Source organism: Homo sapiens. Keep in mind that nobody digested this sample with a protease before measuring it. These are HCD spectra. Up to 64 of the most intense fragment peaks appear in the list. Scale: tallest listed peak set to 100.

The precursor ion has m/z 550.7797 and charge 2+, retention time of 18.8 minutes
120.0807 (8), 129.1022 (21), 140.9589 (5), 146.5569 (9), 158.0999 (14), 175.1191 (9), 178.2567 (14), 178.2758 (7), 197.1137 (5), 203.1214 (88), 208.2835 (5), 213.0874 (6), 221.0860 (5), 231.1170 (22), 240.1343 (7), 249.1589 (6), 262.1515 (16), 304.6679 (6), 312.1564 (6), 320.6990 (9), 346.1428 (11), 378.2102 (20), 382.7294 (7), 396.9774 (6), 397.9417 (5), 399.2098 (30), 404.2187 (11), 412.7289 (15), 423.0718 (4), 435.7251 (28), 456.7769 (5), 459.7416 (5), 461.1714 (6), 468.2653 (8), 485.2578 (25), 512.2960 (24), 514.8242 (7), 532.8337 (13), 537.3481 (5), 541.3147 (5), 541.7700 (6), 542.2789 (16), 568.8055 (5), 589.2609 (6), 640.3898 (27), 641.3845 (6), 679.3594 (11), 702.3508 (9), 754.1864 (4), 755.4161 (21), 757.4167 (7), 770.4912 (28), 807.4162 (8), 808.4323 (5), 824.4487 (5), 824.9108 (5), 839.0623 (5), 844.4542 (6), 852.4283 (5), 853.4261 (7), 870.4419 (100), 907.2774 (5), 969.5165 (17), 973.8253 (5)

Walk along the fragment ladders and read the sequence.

With m/z 550.7797 and charge 2+, the precursor has a neutral mass of 1099.545 Da.

Start at 19.018 (water plus a proton) and follow the y series from the C-terminus:
y1 175.1191: +156.1013 = R
y2 262.1515: +87.0324 = S
y3 399.2098: +137.0583 = H
y4 512.2960: +113.0862 = L/I
y5 640.3898: +128.0938 = K
y6 755.4161: +115.0263 = D
y7 870.4419: +115.0258 = D
y8 969.5165: +99.0746 = V
From the last y ion up to MH+: 131.04 = M

b series read N-terminus first; origin at a proton (1.007):
b2 231.1170: +230.1097 = possibly E + T, or M + V
b3 346.1428: +115.0258 = D
b4 461.1714: +115.0286 = D
b5 589.2609: +128.0895 = K
b6 702.3508: +113.0899 = L/I
Subtracting water and the last b ion from MH+: 380.19 = residues left unassigned

The peptide matched here is MVDDKIHSR; its mass is calculated as 1099.544 Da. The masses do not tell L from I, so that choice is not read from the ladders.

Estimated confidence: very high, 99%
Fragment annotation: y1 = 175.1191, a2 = 203.1214, b2 = 231.1170, y2 = 262.1515, y5^2 = 320.6990, b3 = 346.1428, y6^2 = 378.2102, y3 = 399.2098, y7^2 = 435.7251, b4 = 461.1714, y8^2 = 485.2578, y4 = 512.2960, precursor-H2O^2 = 541.7700, b5 = 589.2609, y5 = 640.3898, b6 = 702.3508, y6 = 755.4161, y7-H2O = 852.4283, y7-NH3 = 853.4261, y7 = 870.4419, y8 = 969.5165